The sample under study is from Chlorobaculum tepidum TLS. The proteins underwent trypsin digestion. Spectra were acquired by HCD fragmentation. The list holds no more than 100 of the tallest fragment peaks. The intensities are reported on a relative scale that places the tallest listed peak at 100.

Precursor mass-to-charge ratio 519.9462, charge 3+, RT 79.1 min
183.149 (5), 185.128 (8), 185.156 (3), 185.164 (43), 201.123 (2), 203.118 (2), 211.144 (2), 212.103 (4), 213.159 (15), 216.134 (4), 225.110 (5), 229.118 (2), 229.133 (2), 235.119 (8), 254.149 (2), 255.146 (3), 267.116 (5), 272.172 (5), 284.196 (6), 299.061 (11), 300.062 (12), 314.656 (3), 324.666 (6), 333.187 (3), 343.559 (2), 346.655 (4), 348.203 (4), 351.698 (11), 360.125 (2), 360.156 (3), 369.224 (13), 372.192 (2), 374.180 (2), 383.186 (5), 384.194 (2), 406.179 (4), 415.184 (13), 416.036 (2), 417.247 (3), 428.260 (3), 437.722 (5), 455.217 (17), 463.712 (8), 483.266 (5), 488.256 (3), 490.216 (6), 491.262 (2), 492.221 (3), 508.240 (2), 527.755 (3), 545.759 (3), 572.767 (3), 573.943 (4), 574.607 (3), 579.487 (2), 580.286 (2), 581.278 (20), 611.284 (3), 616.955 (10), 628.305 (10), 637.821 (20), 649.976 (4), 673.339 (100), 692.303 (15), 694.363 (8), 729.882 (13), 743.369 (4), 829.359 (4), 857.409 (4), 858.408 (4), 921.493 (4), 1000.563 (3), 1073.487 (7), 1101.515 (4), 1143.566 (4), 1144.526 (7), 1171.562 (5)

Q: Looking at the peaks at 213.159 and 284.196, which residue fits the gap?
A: Delta = 71.037; match: alanine (A) (residue mass 71.037).

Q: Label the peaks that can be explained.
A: y(3) +IER (417.247); y(5)++ +RE (351.698); y(7)++ +GD (437.722); y(9)++ +SE (545.759); y(10)++ +A (581.278); y(11)++ +I (637.821); y(12)++ +A (673.339); y(13)++ +I (729.882); b(2) +VI (213.159); b(3) +A (284.196); y(7)-NH3 (857.409); y(9)-NH3 (1073.487); y(10)-NH3 (1144.526); y(10)-NH3++ (572.767); a(2) (185.164); internal IA (185.128); y(7)-NH3 13C (858.408)

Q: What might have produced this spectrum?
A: VIAIASEGDREIER
Estimated confidence: secure
Likely interfering peptide: SKPSTM[Oxidation]SLVAHNLPNNPPR (4+), giving b(2) (216.134); y(2) (272.172); y(3) (369.224); y(4) (483.266); y(6) (694.363); y(8) (921.493)